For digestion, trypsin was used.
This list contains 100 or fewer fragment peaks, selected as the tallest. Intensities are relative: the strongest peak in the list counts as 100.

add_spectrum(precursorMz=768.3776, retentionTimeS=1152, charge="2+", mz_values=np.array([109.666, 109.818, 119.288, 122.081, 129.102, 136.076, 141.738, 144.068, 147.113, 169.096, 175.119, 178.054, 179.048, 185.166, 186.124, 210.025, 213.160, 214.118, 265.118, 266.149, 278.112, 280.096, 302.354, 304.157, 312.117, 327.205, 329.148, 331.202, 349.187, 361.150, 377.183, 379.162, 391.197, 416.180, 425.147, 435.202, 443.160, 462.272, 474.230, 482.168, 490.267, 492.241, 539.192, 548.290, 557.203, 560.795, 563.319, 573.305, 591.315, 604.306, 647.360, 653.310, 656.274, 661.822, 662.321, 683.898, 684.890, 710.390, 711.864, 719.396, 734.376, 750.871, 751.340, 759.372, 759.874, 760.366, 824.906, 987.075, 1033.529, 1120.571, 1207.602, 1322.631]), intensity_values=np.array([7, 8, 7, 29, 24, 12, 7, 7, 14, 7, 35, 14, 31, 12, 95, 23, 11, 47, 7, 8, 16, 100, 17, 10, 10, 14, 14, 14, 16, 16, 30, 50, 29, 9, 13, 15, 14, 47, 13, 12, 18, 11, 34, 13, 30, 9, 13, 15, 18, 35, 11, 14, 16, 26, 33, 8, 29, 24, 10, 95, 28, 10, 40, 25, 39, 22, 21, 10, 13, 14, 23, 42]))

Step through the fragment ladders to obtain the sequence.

The precursor appears at m/z 768.3776 with charge 2+; its neutral mass is 1534.741 Da.

The y series goes from the C-terminus, and its starting value is water plus a proton (19.018):
y1 175.119: +156.101 = R
y2 304.157: +129.038 = E
y3 435.202: +131.045 = M
y4 548.290: +113.088 = L/I
y5 647.360: +99.070 = V
y6 734.376: +87.016 = S
y? 1033.529: +299.153 = a gap that fits L/I + W (order open)
y? 1120.571: +87.042 = S
y? 1207.602: +87.031 = S
y? 1322.631: +115.029 = D
Going from the last y ion to the whole peptide (MH+): 213.12 = a gap that fits G + R, or N + V (order open)

The b ladder begins at 1.007 (a proton) and is read from the N-terminus:
b2 214.118: +213.111 = a gap that fits G + R, or N + V (order open)
b3 329.148: +115.030 = D
b4 416.180: +87.032 = S

Partial sequence: <213.111>DSS<299.153>SVLMER. Mass does not tell L from I, so L stands for either.

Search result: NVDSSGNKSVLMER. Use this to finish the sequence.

The gap of 213.111 is NV, calculated 213.111.
The gap of 299.153 is GNK, calculated 299.159.
Whole peptide: calculated 1534.741 Da, measured 1534.741.

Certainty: secure
Annotated peaks: y1 = 175.12, a2 = 186.12, b2 = 214.12, y2 = 304.16, b3-NH3 = 312.12, b3 = 329.15, b4 = 416.18, y3 = 435.20, y4 = 548.29, y10²⁺ = 560.80, y11²⁺ = 604.31, y5 = 647.36, y12-NH3²⁺ = 653.31, b7-H2O = 656.27, y12²⁺ = 661.82, y12²⁺+i = 662.32, y6 = 734.38, parent-H2O²⁺ = 759.37, parent-NH3²⁺ = 759.87, y9 = 1033.53, y10 = 1120.57, y11 = 1207.60, y12 = 1322.63